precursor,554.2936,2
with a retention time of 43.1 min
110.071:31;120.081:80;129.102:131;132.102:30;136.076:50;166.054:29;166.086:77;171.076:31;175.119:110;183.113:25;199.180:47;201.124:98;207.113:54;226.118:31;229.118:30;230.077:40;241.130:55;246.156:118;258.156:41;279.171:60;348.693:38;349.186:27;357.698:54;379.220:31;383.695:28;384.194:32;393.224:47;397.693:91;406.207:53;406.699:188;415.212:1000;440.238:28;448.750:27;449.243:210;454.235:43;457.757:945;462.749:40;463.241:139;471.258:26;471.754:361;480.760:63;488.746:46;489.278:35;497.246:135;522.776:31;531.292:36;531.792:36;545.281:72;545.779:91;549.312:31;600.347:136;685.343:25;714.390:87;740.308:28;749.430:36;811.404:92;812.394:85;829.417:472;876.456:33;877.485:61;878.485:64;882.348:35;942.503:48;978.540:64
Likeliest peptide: TRVDKNDIF
P(correct): 99%
Also possible: none found
PTMs: none
Molecular formula: C48H78N14O16
Calculated monoisotopic mass: 1106.5720 Da
Error: +0.6 ppm
Matched intensity: 53%
Cleavages seen: 5 of 8
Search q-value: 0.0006
Source protein: DNA-directed RNA polymerase II subunit RPB7 (POLR2G, P62487)
Taxon: Homo sapiens
Neutral mass: 1106.573 Da
Annotated peaks:
110.071:31 (?);120.081:80 (Imm-F);129.102:131 (?);132.102:30 (?);136.076:50 (?);166.054:29 (?);166.086:77 (y1);171.076:31 (?);175.119:110 (?);183.113:25 (?);199.180:47 (?);201.124:98 (internal DI-CO);207.113:54 (?);226.118:31 (?);229.118:30 (internal DI);230.077:40 (internal ND);241.130:55 (b2-NH3);246.156:118 (?);258.156:41 (b2);279.171:60 (y2);348.693:38 (b6-H2O++);349.186:27 (b6-NH3++);357.698:54 (b6++);379.220:31 (?);383.695:28 (?);384.194:32 (?);393.224:47 (?);397.693:91 (?);406.207:53 (b7-H2O++);406.699:188 (b7-NH3++);415.212:1000 (b7++);440.238:28 (?);448.750:27 (?);449.243:210 (?);454.235:43 (?);457.757:945 (?);462.749:40 (b8-H2O++);463.241:139 (b8-NH3++);471.258:26 (internal KNDI);471.754:361 (b8++);480.760:63 (?);488.746:46 (?);489.278:35 (?);497.246:135 (?);522.776:31 (?);531.292:36 (?);531.792:36 (?);545.281:72 (?);545.779:91 (prec-NH3++);549.312:31 (?);600.347:136 (b5);685.343:25 (?);714.390:87 (b6);740.308:28 (?);749.430:36 (?);811.404:92 (b7-H2O);812.394:85 (b7-NH3);829.417:472 (b7);876.456:33 (?);877.485:61 (?);878.485:64 (?);882.348:35 (?);942.503:48 (b8);978.540:64 (?)
Looks chimeric with: KTQSILFNR, charge 2, m/z 553.82; its peaks: y1 175.119, y4 549.312, y6 749.430, y7 877.485, y8 978.540

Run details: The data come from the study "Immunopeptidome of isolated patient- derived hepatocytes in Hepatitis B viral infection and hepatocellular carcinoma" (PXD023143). Organism: Homo sapiens. Conditions of this sample: extract: HLA-I bound peptides (immunoprecipitation). No protease digestion was performed before the peptides were measured. Acquisition: HCD on Orbitrap Fusion Lumos.